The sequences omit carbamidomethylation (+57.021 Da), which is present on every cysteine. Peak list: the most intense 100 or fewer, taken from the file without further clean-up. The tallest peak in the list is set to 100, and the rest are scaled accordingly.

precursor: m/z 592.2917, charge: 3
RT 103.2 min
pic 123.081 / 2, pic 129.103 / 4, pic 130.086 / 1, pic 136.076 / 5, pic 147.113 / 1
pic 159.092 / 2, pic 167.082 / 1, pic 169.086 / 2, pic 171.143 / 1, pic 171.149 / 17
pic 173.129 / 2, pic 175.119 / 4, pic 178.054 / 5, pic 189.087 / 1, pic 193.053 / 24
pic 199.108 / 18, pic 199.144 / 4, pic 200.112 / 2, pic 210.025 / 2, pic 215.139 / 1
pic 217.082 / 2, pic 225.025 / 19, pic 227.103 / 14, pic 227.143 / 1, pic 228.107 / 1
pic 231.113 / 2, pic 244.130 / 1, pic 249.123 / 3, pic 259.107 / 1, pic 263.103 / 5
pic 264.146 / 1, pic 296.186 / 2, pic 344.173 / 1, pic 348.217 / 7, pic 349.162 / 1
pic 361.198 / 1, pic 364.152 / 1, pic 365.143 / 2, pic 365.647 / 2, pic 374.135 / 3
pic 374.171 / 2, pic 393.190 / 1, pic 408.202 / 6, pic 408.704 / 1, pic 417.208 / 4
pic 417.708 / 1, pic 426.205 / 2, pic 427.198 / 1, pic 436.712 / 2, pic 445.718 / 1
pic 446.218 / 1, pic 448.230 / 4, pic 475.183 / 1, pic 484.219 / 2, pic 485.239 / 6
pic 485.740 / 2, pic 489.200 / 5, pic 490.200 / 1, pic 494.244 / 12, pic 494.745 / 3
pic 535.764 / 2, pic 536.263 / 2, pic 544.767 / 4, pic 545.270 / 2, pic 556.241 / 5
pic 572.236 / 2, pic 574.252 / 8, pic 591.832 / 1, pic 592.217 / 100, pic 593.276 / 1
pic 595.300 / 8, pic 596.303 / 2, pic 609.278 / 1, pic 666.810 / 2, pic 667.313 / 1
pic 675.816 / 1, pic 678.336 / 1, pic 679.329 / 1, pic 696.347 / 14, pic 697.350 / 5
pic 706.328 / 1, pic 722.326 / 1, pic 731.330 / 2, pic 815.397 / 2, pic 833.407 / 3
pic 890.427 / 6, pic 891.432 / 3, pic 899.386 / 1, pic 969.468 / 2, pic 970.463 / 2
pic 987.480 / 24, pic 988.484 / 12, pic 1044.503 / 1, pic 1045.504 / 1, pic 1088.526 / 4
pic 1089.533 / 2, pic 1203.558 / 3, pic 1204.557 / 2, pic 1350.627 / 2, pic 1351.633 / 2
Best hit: VVPEFDTPGHTFSWR [very high]
Chemical formula: C83H115N21O23 | Calculated mass: 1773.8475 Da | Precursor mass error: +3.3 ppm | Share of listed intensity explained: 53% | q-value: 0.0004
Explained peaks:
175.119 → y1
361.198 → y2
448.230 → y3
595.300 → y4
696.347 → y5
833.407 → y6
417.208 → y6^2
890.427 → y7
445.718 → y7^2
987.480 → y8
494.244 → y8^2
1088.526 → y9
544.767 → y9^2
1203.558 → y10
1350.627 → y11
675.816 → y11^2
199.144 → b2
344.173 → y2-17
678.336 → y5-18
815.397 → y6-18
408.202 → y6-18^2
436.712 → y7-18^2
969.468 → y8-18
970.463 → y8-17
485.239 → y8-18^2
535.764 → y9-18^2
666.810 → y11-18^2
731.330 → y12-18^2
171.149 → a2
189.087 → internal DT-28
199.108 → internal TP
217.082 → internal DT
227.103 → internal PE
231.113 → internal TF-18
249.123 → internal TF
263.103 → internal FD
364.152 → internal FDT
374.171 → internal PEF
393.190 → internal TPGH
489.200 → internal PEFD
159.092 → W immonium
200.112 → internal TP+i
228.107 → internal PE+i
408.704 → y6-18^2+i
417.708 → y6^2+i
446.218 → y7^2+i
485.740 → y8-18^2+i
490.200 → internal PEFD+i
494.745 → y8^2+i
536.263 → y9-18^2+i
545.270 → y9^2+i
596.303 → y4+i
667.313 → y11-18^2+i
697.350 → y5+i
891.432 → y7+i
988.484 → y8+i
1089.533 → y9+i
1204.557 → y10+i
1351.633 → y11+i

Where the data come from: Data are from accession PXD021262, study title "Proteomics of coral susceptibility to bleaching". Conditions of this sample: organism: Montipora capitata; material: coral tissue and skeletal matrix. Proteins were proteolysed with trypsin. Measured on Q Exactive (HCD).